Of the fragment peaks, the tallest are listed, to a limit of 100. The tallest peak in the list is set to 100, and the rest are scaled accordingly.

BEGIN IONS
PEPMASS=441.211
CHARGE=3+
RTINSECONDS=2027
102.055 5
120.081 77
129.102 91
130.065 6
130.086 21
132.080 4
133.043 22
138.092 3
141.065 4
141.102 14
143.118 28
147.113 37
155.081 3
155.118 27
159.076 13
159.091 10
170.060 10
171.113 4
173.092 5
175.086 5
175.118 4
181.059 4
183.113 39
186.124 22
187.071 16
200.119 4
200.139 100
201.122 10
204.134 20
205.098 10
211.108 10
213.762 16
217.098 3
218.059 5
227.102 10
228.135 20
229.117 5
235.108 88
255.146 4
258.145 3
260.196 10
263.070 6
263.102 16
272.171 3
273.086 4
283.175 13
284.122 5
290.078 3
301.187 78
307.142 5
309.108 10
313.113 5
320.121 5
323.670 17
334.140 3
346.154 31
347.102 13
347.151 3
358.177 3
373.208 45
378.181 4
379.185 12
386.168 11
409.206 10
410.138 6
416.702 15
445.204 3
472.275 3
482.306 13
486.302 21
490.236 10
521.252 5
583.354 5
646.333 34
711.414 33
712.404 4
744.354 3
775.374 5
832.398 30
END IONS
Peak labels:
y1 +K: 147.113
y2 +G: 204.134
y3 +P: 301.187
y5 +GK: 486.302
y6 +C(cam): 646.333
y6(2+): 323.670
y7 +E: 775.374
y8 +G: 832.398
y8(2+): 416.702
b2 +NL: 228.135
y1-18: 129.102
y1-17: 130.086
y2-18: 186.124
y3-18: 283.175
y7-18(2+): 379.185
b2-17: 211.108
a2: 200.139
internal FGE: 334.140
internal C(cam)GK: 346.154
internal GEC(cam): 347.102
immonium E: 102.055
immonium F: 120.081
immonium C(cam): 133.043
Interpretation: NLDFGEC(cam)GKPGK (70%); else NIDFGEC(cam)GKPGK (25%)
Precursor neutral mass: 1320.611 Da

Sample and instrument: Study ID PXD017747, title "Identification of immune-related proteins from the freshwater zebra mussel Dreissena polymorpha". Sample source (organism): Dreissena polymorpha. Peptides were generated by digestion with trypsin. Instrument used: Q Exactive HF.